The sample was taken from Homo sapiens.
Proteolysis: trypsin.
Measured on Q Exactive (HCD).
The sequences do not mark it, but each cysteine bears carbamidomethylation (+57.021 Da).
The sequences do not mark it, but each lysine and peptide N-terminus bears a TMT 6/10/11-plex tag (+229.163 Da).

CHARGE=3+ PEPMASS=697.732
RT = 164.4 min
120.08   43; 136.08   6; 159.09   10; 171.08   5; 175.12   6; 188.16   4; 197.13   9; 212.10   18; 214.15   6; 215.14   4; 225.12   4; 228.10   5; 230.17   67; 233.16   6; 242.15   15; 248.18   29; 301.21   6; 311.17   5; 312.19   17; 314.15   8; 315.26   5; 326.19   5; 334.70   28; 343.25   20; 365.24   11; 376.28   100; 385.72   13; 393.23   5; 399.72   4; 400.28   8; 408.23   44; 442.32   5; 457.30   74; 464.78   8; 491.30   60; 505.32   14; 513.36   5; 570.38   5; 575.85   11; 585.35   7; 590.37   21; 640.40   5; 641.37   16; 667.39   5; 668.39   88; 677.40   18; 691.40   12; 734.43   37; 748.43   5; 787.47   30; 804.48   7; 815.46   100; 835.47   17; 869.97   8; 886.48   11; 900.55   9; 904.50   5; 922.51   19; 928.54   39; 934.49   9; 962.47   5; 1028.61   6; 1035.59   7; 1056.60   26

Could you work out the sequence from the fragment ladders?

The precursor has m/z 697.732 and charge 3+, which gives a neutral mass of 2090.174 Da.

y series (read from the C-terminus; start 19.018, water plus a proton):
y1 376.28: +357.26 = K(+229.16)
y2 491.30: +115.02 = D
y3 590.37: +99.07 = V
y4 677.40: +87.03 = S
y5 734.43: +57.03 = G
y6 835.47: +101.04 = T
y7 922.51: +87.04 = S
y8 1035.59: +113.08 = L/I
MH+ - last y ion: 1055.59 = an unassigned stretch

b series, read from the N-terminus, beginning at a proton (1.007):
b1 343.25: +342.24 = L/I with the terminal +229.16
b2 457.30: +114.05 = N
b4 668.39: +211.09 = a gap that could be N + P
b5 815.46: +147.07 = F
b6 928.54: +113.08 = L/I
b7 1056.60: +128.06 = Q

From these steps alone: LN[211.09 Da]FLQLSTGSVDK. Leu and Ile weigh the same, so both are written L.

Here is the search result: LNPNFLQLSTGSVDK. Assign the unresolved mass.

211.09 Da is PN, whose residues add up to 211.096.
Total: 2090.178 Da calculated, 2090.174 Da from the precursor.

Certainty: almost certain
What each peak is: [(376.28, "y1"), (491.30, "y2"), (590.37, "y3"), (677.40, "y4"), (734.43, "y5"), (835.47, "y6"), (922.51, "y7"), (1035.59, "y8"), (343.25, "b1"), (457.30, "b2"), (668.39, "b4"), (815.46, "b5"), (928.54, "b6"), (1056.60, "b7"), (904.50, "y7-H2O"), (315.26, "a1"), (640.40, "a4"), (787.47, "a5"), (900.55, "a6"), (1028.61, "a7"), (212.10, "NP internal"), (214.15, "LQ-CO internal"), (242.15, "LQ internal"), (120.08, "Imm-F"), (230.17, "cleaved tag")]